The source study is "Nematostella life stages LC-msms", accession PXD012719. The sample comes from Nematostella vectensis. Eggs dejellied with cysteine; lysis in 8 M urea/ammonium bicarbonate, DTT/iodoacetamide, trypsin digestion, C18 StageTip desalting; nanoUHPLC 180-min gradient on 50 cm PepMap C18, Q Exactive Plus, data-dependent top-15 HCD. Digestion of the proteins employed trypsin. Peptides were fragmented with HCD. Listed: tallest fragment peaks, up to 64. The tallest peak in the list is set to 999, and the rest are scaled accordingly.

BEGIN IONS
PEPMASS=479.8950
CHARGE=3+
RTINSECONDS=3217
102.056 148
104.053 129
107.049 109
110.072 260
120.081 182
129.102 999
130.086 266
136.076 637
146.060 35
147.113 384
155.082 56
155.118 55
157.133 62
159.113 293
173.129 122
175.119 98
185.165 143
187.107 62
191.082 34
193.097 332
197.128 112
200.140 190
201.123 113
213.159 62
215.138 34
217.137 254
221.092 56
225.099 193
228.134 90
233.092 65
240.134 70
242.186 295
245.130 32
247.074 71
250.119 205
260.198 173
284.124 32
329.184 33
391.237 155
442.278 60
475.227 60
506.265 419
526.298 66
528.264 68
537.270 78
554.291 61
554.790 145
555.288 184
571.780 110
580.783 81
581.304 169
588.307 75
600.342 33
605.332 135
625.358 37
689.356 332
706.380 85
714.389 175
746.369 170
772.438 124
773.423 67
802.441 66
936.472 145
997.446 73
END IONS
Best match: NYSHTETVDMLK - 99%
Modifications: none | Molecular formula: C61H96N16O22S | Calculated monoisotopic mass: 1436.6606 Da | Error: +1.8 ppm | Matched intensity: 54% | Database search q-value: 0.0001 | From protein: Uncharacterized protein (NEMVEDRAFT_v1g20232, A7S157) | Position in protein: 564-575 | Precursor neutral mass: 1436.663 Da | Residues the ladder does not order: N1-Y2, T5-E6
Peak assignments:
m/z 129.102: y1-H2O+
m/z 136.076: imm. Y
m/z 506.265: y4+
m/z 147.113: y1+
m/z 689.356: y6-NH3+
m/z 242.186: y2-H2O+
m/z 130.086: y1-NH3+
m/z 110.072: imm. H
m/z 250.119: a2+
m/z 260.198: y2+
m/z 391.237: y3+
m/z 102.056: imm. E
m/z 936.472: y8+
m/z 605.332: y5+
m/z 104.053: imm. M
m/z 571.780: y10-H2O++
m/z 706.380: y6+
m/z 580.783: y10++
m/z 537.270: y9++
m/z 588.307: y5-NH3+
m/z 528.264: y9-H2O++